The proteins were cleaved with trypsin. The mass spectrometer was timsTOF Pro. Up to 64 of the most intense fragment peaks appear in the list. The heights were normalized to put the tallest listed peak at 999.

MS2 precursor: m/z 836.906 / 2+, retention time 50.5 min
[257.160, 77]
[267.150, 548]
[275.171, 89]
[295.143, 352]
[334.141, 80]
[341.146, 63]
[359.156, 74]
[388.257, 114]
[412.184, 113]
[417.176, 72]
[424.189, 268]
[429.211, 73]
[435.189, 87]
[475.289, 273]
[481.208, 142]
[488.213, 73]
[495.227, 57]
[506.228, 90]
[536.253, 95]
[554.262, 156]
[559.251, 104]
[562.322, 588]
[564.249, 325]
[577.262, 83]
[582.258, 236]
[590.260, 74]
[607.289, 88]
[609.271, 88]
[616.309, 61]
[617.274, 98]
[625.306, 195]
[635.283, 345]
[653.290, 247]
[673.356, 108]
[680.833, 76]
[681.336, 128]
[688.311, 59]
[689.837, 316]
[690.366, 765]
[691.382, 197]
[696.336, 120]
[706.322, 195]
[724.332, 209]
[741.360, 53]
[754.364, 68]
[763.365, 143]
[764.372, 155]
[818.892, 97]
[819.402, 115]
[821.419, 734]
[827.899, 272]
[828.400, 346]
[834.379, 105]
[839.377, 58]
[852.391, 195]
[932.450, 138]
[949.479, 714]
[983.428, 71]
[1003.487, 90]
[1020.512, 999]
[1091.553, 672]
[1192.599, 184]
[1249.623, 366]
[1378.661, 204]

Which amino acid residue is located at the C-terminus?
Lysine [K].

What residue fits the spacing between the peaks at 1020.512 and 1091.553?
Measured gap 71.041 versus residue mass 71.037: a match to alanine (A).

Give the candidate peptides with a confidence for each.
FFEGTAAQMQSSLQK (prob. 99%)

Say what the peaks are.
y2 275.171, y3 388.257, y4 475.289, y5 562.322, y7 821.419, y8 949.479, y9 1020.512, y10 1091.553, y11 1192.599, y12 1249.623, y12^2 625.306, y13 1378.661, y13^2 689.837, y14^2 763.365, b2 295.143, b3 424.189, b4 481.208, b5 582.258, b6 653.290, b7 724.332, b8 852.391, b9 983.428, y2-18 257.160, y6-17 673.356, y8-17 932.450, y9-17 1003.487, y12-18^2 616.309, y13-18^2 680.833, y14-18^2 754.364, b5-18 564.249, b6-18 635.283, b7-18 706.322, b8-18 834.379, a2 267.150, a5 554.262, a7 696.336, precursor-18^2 827.899, precursor-17^2 828.400, internal FEG 334.141, internal EGTA 359.156, internal FEGT 435.189

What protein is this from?
hydroxyacylglutathione hydrolase (EDS130_LOCUS1037, A0A813N459, Adineta ricciae), residues 189 to 203 (shared; other genes: 8).